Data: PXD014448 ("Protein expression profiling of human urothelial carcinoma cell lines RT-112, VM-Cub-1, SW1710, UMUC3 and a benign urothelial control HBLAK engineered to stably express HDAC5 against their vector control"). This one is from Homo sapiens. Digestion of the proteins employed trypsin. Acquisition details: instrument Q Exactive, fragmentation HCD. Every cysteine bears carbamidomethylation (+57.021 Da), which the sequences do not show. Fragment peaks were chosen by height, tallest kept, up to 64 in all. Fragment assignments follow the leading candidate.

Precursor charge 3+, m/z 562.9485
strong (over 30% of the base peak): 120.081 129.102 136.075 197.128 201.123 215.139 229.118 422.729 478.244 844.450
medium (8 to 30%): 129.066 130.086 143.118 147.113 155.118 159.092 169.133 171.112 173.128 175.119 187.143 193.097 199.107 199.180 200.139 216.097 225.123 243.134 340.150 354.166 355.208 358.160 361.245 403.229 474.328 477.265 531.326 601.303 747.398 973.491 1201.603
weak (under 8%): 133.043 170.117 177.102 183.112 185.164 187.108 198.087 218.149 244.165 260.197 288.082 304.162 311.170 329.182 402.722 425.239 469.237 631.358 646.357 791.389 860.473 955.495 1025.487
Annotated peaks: [(147.11, "y1"), (218.15, "y2"), (355.21, "y3"), (631.36, "y5"), (1025.49, "y8"), (201.12, "b2"), (329.18, "b3"), (129.10, "y1-H2O"), (130.09, "y1-NH3"), (200.14, "y2-H2O"), (183.11, "b2-H2O"), (311.17, "b3-H2O"), (425.24, "b4-NH3"), (173.13, "a2"), (120.08, "immonium F"), (133.04, "immonium C(cam)"), (136.08, "immonium Y")]
Top hit: ISQLGYSCFYIHAK
Estimated confidence: 0.98
Alternative assignments: none close
Mods: only the fixed ones | Formula: C78H115N19O21S | Calculated mass: 1685.8236 Da | Error: +0.1 ppm | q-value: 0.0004 | Neutral mass: 1685.824 Da
Looks chimeric with: EIEIDIEPTDKVER, charge 3, m/z 562.62; its peaks: y1 175.12, b2 243.13, y2 304.16, y3 403.23, y4 531.33, y6 747.40, y7 844.45, y8 973.49, y10 1201.60